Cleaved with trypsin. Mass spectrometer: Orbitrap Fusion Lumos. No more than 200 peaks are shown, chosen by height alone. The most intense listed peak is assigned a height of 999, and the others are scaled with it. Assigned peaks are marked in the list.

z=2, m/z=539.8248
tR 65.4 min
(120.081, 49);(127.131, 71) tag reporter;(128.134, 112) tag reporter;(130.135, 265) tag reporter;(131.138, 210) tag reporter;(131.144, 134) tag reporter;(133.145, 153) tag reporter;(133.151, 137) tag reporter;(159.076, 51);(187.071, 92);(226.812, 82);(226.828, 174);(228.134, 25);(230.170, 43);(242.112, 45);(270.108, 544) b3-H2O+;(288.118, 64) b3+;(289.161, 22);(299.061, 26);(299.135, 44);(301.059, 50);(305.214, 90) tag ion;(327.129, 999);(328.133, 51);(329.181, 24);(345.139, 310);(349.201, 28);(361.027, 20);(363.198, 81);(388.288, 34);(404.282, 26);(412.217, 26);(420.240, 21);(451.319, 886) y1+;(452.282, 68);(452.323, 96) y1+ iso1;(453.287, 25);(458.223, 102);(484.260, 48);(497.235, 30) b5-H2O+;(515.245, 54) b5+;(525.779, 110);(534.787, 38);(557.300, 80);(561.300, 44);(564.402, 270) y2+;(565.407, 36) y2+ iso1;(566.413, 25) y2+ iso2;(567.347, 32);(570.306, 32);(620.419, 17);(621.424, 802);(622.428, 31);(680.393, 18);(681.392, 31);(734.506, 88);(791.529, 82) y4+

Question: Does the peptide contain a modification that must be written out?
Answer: Yes. To be listed: acetylation on the N-terminus and a TMTpro tag on K7.

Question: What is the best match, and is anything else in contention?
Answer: (ac)-ASSNLIK(tmtpro) (prob. 0.85)

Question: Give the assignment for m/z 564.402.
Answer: At m/z 564.402 the ion is y2+, which denotes the last 2 residues (IK), charge 1+.